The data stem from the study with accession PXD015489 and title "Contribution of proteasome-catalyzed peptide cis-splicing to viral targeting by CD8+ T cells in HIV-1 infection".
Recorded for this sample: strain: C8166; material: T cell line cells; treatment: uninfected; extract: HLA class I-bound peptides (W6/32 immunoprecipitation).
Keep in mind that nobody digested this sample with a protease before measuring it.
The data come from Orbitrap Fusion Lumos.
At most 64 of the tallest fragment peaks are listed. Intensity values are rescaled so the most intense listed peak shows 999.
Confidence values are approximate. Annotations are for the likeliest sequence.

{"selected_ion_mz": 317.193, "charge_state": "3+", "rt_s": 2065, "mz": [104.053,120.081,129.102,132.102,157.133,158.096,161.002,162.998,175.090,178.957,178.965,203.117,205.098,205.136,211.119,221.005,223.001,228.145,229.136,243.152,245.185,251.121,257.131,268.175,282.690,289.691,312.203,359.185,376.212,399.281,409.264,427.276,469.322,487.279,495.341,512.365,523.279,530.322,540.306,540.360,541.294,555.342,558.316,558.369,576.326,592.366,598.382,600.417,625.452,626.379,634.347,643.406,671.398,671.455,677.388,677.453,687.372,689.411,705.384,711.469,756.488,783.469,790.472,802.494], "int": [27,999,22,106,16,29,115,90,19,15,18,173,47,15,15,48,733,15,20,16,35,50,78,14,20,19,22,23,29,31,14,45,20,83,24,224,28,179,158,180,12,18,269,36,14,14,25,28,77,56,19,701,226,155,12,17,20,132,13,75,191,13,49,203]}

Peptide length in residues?
The peptide is 8 residues long.

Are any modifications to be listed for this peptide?
Nope.

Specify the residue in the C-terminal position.
Leucine or isoleucine, L/I.

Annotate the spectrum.
132.102 [y1] | 245.185 [y2] | 600.417 [y5] | 671.455 [y6] | 802.494 [y7] | 634.347 [b5] | 705.384 [b6] | 687.372 [b6-H2O] | 251.121 [a2] | 677.388 [a6] | 359.185 [int. MAR] | 427.276 [int. ARKA] | 469.322 [int. RKAL] | 487.279 [int. MARK] | 104.053 [imm. M] | 120.081 [imm. F]

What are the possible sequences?
FMARKALL (99%)

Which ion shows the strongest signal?
What appears at m/z 120.081 is imm. F, namely the immonium ion of phenylalanine.

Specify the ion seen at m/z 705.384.
m/z 705.384 is identified as b6, representing the first 6 residues (FMARKA), charge 1+.